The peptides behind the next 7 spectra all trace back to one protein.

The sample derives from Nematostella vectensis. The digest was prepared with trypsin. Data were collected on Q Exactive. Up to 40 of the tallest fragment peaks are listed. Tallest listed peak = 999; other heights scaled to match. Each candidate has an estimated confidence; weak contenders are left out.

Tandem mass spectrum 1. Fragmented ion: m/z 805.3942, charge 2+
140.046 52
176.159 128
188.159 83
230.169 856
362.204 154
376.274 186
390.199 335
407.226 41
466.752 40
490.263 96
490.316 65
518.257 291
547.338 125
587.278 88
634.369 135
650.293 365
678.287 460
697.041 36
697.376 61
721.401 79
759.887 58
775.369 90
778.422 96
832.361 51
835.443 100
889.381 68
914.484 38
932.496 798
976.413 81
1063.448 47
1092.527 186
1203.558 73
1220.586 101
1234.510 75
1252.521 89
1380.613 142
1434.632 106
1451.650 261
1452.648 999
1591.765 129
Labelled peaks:
y1	376.274
y2	490.316
y3	547.338
y4	634.369
y5	721.401
y6	778.422
y7	835.443
y8	932.496
y8²⁺	466.752
y9	1092.527
y10	1220.586
b1	390.199
b2	518.257
b3	678.287
b5	832.361
b6	889.381
b7	976.413
b8	1063.448
b10	1234.510
y8-H2O	914.484
y10-NH3	1203.558
a1	362.204
a2	490.263
a3	650.293
cleaved tag	230.169
Proposed peptide: [+229.1629]-C[+57.0215]QC[+57.0215]PGGSSGNK[+229.1629]
Match probability: 99%

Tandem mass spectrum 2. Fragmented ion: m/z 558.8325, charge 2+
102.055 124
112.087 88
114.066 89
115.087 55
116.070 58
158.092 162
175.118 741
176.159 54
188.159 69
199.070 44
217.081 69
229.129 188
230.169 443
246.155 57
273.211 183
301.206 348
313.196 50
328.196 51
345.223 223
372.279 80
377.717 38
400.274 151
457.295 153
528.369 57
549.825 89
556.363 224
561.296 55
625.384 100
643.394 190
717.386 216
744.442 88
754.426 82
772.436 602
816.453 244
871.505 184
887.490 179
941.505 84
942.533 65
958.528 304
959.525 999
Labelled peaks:
y1	175.118
y2	246.155
y3	345.223
y5	561.296
y7	717.386
y8	816.453
b1	301.206
b2	400.274
b3	457.295
b4	556.363
b5	643.394
b6	772.436
b7	871.505
b8	942.533
y1-NH3	158.092
y2-NH3	229.129
y3-NH3	328.196
b5-H2O	625.384
b6-H2O	754.426
a1	273.211
a2	372.279
a4	528.369
a6	744.442
p-H2O²⁺	549.825
SE-H2O internal	199.070
SE internal	217.081
imm E	102.055
imm R-NH3	112.087
cleaved tag	230.169
Proposed peptide: [+229.1629]-AVGVSEVAR
Match probability: 99%

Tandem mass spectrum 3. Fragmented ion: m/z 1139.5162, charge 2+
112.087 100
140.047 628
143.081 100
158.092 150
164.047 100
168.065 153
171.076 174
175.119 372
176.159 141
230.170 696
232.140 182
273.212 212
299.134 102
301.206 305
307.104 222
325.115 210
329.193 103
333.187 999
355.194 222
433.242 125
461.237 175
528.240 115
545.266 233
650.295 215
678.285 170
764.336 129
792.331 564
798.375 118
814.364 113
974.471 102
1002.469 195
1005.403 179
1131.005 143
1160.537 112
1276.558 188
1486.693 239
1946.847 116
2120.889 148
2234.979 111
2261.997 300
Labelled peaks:
y1	175.119
y2	232.140
y3	333.187
y5	545.266
y9	1005.403
y12	1276.558
y14	1486.693
b1	301.206
b2	461.237
b4	678.285
b5	792.331
b7	1002.469
b9	1160.537
y1-NH3	158.092
y5-NH3	528.240
a1	273.212
a2	433.242
a4	650.295
a5	764.336
a7	974.471
p-NH3²⁺	1131.005
imm R-NH3	112.087
cleaved tag	230.170
Proposed peptide: [+229.1629]-AC[+57.0215]GC[+57.0215]NPLGTIGEC[+57.0215]NPDTGR
Match probability: 99%

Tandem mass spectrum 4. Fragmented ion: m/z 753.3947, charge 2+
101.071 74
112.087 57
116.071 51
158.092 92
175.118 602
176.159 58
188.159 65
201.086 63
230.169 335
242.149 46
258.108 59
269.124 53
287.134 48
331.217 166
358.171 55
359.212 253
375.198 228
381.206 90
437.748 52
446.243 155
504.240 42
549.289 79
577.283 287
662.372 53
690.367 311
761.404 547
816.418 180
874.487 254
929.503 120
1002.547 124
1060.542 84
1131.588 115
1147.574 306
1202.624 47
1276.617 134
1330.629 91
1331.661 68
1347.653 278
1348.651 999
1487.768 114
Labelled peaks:
y1	175.118
y3	375.198
y4	504.240
y7	816.418
y8	929.503
y9	1060.542
y10	1147.574
b1	359.212
b2	446.243
b3	577.283
b4	690.367
b5	761.404
b6	874.487
b7	1002.547
b8	1131.588
b9	1202.624
b10	1331.661
y1-NH3	158.092
y2-NH3	287.134
y3-NH3	358.171
a1	331.217
a3	549.289
a4	662.372
EA internal	201.086
LQ internal	242.149
QE internal	258.108
imm Q	101.071
imm R-NH3	112.087
cleaved tag	230.169
Proposed peptide: [+229.1629]-ESMIALQEAER
Match probability: 99%

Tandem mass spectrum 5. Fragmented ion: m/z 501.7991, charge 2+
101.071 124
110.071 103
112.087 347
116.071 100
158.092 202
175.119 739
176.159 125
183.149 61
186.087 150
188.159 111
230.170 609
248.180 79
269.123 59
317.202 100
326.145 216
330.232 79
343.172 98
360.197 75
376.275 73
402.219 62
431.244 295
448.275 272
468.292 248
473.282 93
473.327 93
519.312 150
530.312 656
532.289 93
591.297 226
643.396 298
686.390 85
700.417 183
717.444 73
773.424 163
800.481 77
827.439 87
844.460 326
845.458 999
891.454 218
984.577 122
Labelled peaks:
y1	175.119
y3	360.197
y4	473.282
y6	686.390
b1	317.202
b2	431.244
b3	530.312
b4	643.396
b5	700.417
y1-NH3	158.092
y3-NH3	343.172
imm Q	101.071
imm R-NH3	112.087
cleaved tag	230.170
Proposed peptide: [+229.1629]-SNVIGQR
Match probability: 99%

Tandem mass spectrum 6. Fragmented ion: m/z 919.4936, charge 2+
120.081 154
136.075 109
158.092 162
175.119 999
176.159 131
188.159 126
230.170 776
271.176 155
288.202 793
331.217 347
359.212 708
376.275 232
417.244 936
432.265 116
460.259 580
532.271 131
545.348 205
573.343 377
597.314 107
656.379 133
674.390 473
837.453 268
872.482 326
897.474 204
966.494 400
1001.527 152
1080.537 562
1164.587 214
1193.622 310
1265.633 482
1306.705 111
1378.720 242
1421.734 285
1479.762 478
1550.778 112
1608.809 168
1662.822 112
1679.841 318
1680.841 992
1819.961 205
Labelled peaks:
y1	175.119
y2	288.202
y3	417.244
y4	532.271
y7	872.482
y8	1001.527
y9	1164.587
y10	1265.633
y11	1378.720
y12	1479.762
b1	359.212
b2	460.259
b3	573.343
b4	674.390
b5	837.453
b6	966.494
b7	1080.537
b8	1193.622
b9	1306.705
b10	1421.734
b11	1550.778
y1-NH3	158.092
y2-NH3	271.176
b4-H2O	656.379
a1	331.217
a2	432.265
a3	545.348
imm Y	136.075
cleaved tag	230.170
Proposed peptide: [+229.1629]-ETITYENLIDELR
Match probability: 99%

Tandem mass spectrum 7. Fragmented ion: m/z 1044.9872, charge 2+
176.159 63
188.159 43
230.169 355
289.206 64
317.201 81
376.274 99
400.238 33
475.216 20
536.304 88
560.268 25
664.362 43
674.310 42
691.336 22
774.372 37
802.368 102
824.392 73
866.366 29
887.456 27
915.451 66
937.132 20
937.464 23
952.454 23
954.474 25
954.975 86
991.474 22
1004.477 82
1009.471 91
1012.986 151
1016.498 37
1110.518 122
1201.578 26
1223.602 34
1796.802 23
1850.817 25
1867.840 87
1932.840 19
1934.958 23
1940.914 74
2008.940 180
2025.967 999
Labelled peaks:
y1	376.274
y2	536.304
y3	664.362
y4	824.392
y5	952.454
y6	1009.471
y7	1110.518
y8	1223.602
b1	317.201
b5	866.366
b2-CH4SO	400.238
b3-CH4SO	560.268
b4-CH4SO	674.310
b5-CH4SO	802.368
b6-CH4SO	915.451
b7-CH4SO	1016.498
b9-CH4SO	1201.578
a1	289.206
p-CH4SO²⁺	1012.986
cleaved tag	230.169
Proposed peptide: [+229.1629]-SM[+15.9949]C[+57.0215]NQITGQC[+57.0215]QC[+57.0215]K[+229.1629]
Match probability: 99%

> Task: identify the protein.
Laminin subunit beta-1 (NEMVEDRAFT_v1g187372, A7S9X8).